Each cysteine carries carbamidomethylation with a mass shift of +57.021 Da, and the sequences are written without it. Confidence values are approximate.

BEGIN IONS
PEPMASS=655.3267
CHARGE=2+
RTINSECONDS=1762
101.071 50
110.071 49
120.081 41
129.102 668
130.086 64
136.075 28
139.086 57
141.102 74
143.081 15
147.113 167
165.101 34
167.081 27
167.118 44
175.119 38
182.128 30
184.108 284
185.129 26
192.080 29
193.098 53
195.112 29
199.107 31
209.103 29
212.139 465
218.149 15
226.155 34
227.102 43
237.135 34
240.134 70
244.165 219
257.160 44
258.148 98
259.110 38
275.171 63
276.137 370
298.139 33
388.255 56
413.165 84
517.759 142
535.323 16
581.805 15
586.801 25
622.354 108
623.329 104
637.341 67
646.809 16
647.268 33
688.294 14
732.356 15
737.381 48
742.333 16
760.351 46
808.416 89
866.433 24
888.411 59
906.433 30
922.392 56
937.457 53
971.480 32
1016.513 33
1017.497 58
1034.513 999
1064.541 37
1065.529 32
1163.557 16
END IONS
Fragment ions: 101.071 -> immonium Q; 120.081 -> immonium F; 129.102 -> y1-H2O; 130.086 -> y1-NH3; 147.113 -> y1; 199.107 -> internal PE-CO; 212.139 -> b2-CH4SO; 226.155 -> internal KP; 227.102 -> internal PE; 257.160 -> y2-H2O; 259.110 -> b2-NH3; 275.171 -> y2; 276.137 -> b2; 298.139 -> internal PEA; 388.255 -> y3; 413.165 -> internal PEAD; 517.759 -> y9 2+; 535.323 -> y4; 581.805 -> y10 2+; 622.354 -> y5; 623.329 -> precursor-CH4SO 2+; 646.809 -> precursor-NH3 2+; 647.268 -> internal PEADSF; 688.294 -> b6; 737.381 -> y6; 808.416 -> y7; 922.392 -> b8; 937.457 -> y8; 971.480 -> b9-CH4SO; 1034.513 -> y9
Shortlist:
* M[Oxidation]KPEADSFLQK - very strong, 99%
Modifications: oxidation on M1
Calculated mass: 1308.6384 Da
Error: +0.4 ppm
Explained intensity: 70%
Bonds covered: 10 of 10
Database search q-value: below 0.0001
Source protein: Eukaryotic translation initiation factor 3 subunit A (100116055, A0A7M7GFH7)
Residues: 753-763
Taxon: Nasonia vitripennis
Residues whose order the peaks leave open: none

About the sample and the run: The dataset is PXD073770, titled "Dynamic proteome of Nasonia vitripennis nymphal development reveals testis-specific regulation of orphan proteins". The sample analysed here came from Nasonia vitripennis. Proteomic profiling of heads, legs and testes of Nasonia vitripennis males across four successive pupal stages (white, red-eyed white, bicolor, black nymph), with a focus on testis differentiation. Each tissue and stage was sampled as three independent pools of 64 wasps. enzyme=trypsin. Measured on Q Exactive HF.